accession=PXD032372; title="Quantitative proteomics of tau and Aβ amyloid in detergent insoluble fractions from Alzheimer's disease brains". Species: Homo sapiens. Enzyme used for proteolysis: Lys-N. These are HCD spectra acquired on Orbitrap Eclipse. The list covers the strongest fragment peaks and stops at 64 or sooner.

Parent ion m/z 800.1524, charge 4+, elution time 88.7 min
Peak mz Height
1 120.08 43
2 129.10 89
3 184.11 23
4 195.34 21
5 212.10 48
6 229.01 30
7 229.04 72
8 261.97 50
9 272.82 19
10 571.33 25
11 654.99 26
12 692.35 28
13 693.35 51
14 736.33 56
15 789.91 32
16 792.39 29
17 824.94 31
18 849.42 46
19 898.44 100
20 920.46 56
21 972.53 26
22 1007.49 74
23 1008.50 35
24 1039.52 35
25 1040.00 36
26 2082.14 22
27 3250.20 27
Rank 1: KKVADALTNAVAHVDDM(ox)PNALSALSDLH(cam)AH
ID confidence: 15%
Other possibilities: KKVADALTNAVAHVDDM(ox)PNALSALSDLHAH(cam) - 15%; KKVADALTNAVAHVDDM(ox)PNALSALSD(cam)LHAH - 10%
Measured neutral mass: 3196.580 Da
Peak identities, assuming the first: y6 (736.33); y7 (849.42); y8 (920.46); y9 (1007.49); b2^2 (129.10); b16^2 (824.94); b17^2 (898.44); b20^2 (1039.52); b20^3 (693.35); internal PN-CO (184.11); internal PN (212.10)